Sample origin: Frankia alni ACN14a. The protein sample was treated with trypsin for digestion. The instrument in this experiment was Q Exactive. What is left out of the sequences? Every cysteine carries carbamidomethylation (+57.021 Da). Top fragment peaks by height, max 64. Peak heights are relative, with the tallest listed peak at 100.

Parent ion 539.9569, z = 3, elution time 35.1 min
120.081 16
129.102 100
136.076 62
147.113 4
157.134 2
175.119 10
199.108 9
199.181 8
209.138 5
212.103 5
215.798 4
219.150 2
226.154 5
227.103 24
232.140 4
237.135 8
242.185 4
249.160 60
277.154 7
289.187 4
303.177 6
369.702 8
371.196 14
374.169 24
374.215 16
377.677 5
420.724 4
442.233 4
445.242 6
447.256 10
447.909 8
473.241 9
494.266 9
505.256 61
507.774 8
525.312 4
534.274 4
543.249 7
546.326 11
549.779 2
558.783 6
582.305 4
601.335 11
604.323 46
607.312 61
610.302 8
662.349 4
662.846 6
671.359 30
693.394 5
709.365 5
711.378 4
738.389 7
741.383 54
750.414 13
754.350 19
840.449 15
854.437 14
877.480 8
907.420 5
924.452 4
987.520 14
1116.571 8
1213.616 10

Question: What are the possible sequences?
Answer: YIKPEFVHVMAAGR [secure, 99%]

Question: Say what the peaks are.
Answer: {"136.08": "imm(Y)", "505.26": "y5", "607.31": "y11(2+)", "249.16": "a2", "741.38": "y7", "604.32": "y6", "671.36": "y12(2+)", "374.17": "internal-PEF", "227.10": "internal-PE", "120.08": "imm(F)", "374.22": "y4", "840.45": "y8", "371.20": "y7(2+)", "987.52": "y9", "175.12": "y1", "1213.62": "y11", "494.27": "y9(2+)", "473.24": "internal-PEFV", "199.11": "internal-PE-CO", "507.77": "b8(2+)", "877.48": "b7", "237.14": "internal-VH", "1116.57": "y10", "447.91": "y12(3+)", "610.30": "internal-PEFVH", "277.15": "b2", "558.78": "y10(2+)", "303.18": "y3", "662.85": "y12-NH3(2+)", "209.14": "internal-VH-CO", "709.37": "internal-PEFVHV", "226.15": "internal-KP", "662.35": "y12-H2O(2+)", "242.19": "internal-IK", "232.14": "y2", "549.78": "y10-H2O(2+)"}